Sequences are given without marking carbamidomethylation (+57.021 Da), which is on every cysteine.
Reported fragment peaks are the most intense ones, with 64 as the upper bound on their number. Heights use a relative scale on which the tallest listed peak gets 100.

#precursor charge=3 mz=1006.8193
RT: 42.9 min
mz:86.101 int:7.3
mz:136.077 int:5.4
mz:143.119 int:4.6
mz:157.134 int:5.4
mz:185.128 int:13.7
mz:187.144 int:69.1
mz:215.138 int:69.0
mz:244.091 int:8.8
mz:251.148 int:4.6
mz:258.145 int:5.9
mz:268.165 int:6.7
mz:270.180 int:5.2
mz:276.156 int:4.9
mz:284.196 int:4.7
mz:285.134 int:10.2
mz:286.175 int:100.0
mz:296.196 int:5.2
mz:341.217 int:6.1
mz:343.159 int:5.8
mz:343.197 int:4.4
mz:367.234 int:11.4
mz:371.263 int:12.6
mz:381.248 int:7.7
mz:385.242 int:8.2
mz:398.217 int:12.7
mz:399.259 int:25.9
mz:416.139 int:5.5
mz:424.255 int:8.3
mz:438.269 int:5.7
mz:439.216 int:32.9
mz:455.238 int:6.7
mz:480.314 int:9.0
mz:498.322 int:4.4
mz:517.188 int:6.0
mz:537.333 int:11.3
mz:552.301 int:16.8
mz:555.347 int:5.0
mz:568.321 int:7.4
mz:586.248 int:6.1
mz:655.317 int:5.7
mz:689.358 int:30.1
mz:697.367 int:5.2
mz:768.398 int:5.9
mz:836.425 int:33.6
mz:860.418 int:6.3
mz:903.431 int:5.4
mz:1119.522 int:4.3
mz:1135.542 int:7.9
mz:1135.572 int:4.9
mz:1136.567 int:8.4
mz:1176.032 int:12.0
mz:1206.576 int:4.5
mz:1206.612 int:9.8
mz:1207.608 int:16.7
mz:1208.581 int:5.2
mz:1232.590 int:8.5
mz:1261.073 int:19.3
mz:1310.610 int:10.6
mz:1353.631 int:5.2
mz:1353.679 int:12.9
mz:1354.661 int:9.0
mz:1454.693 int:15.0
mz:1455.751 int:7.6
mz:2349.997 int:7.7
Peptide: TIALVGLGDQ[Deamidated]DTYSETFAEGIFHIYEK
Estimated probability: 80%
Ions assigned: 276.156 = y2; 439.216 = y3; 552.301 = y4; 689.358 = y5; 836.425 = y6; 1135.572 = y9; 1206.612 = y10; 1353.679 = y11; 1261.073 = y22^2; 1310.610 = y23^2; 215.138 = b2; 286.175 = b3; 399.259 = b4; 498.322 = b5; 555.347 = b6; 258.145 = y2-H2O; 268.165 = b3-H2O; 381.248 = b4-H2O; 480.314 = b5-H2O; 537.333 = b6-H2O; 187.144 = a2; 371.263 = a4; 157.134 = internal IA-CO; 185.128 = internal IA; 251.148 = internal HI; 270.180 = internal LVG; 284.196 = internal ALV; 285.134 = internal FH; 341.217 = internal ALVG; 343.159 = internal GLGD; 398.217 = internal IFH; 455.238 = internal GIFH; 136.077 = imm. Y

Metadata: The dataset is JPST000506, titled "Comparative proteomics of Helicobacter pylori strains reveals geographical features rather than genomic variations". Conditions of this sample: organism: Helicobacter pylori. Digestion: trypsin.